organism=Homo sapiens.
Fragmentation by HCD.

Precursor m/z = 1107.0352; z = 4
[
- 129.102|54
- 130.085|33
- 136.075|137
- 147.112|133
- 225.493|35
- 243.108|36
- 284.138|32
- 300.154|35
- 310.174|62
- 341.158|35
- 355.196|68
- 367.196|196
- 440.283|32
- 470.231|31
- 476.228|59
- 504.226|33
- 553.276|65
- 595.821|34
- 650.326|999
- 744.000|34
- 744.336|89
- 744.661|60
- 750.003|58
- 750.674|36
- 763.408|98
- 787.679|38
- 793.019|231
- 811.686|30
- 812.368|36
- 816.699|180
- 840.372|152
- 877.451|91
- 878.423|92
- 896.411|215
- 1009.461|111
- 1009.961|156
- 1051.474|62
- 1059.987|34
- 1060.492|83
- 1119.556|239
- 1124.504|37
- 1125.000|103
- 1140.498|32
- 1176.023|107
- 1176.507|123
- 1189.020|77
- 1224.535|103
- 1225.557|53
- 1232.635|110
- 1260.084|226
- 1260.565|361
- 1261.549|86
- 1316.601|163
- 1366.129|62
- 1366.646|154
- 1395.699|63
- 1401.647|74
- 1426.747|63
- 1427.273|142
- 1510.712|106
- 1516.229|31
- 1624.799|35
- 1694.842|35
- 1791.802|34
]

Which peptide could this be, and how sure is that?
APHGPGLIYRQPNC(+57.02)DDPETEEAALVAIDYINQNLPWGYK (confidence 99%)

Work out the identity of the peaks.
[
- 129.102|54 y1-H2O
- 130.085|33 y1-NH3
- 136.075|137 Imm-Y
- 147.112|133 y1
- 225.493|35 ?
- 243.108|36 int(NQ)
- 284.138|32 int(PW)
- 300.154|35 int(AID)
- 310.174|62 y2
- 341.158|35 int(PWG)
- 355.196|68 ?
- 367.196|196 y3
- 440.283|32 ?
- 470.231|31 int(INQN)
- 476.228|59 ?
- 504.226|33 ?
- 553.276|65 y4
- 595.821|34 b11(2+)
- 650.326|999 y5
- 744.000|34 ?
- 744.336|89 ?
- 744.661|60 ?
- 750.003|58 b20(3+)
- 750.674|36 ?
- 763.408|98 y6
- 787.679|38 ?
- 793.019|231 b21(3+)
- 811.686|30 ?
- 812.368|36 ?
- 816.699|180 b22(3+)
- 840.372|152 b23(3+)
- 877.451|91 y7
- 878.423|92 ?
- 896.411|215 b16(2+)
- 1009.461|111 b18(2+)
- 1009.961|156 b18(2+) M+1
- 1051.474|62 b19-NH3(2+)
- 1059.987|34 b19(2+)
- 1060.492|83 b19(2+) M+1
- 1119.556|239 y9
- 1124.504|37 b20(2+)
- 1125.000|103 ?
- 1140.498|32 ?
- 1176.023|107 ?
- 1176.507|123 ?
- 1189.020|77 b21(2+)
- 1224.535|103 b22(2+)
- 1225.557|53 ?
- 1232.635|110 y10
- 1260.084|226 ?
- 1260.565|361 ?
- 1261.549|86 ?
- 1316.601|163 b24(2+)
- 1366.129|62 b25(2+)
- 1366.646|154 y24-NH3(2+)
- 1395.699|63 y11
- 1401.647|74 b26(2+)
- 1426.747|63 ?
- 1427.273|142 ?
- 1510.712|106 y12
- 1516.229|31 ?
- 1624.799|35 ?
- 1694.842|35 y14
- 1791.802|34 b16
]

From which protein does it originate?
Alpha-2-HS-glycoprotein (AHSG, P02765), residues 19 to 57.

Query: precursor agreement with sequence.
-1.2 ppm, based on a calculated m/z of 1107.0366.

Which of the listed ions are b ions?
b11, b16, b18, b19, b20, b21, b22, b23, b24, b25 and b26.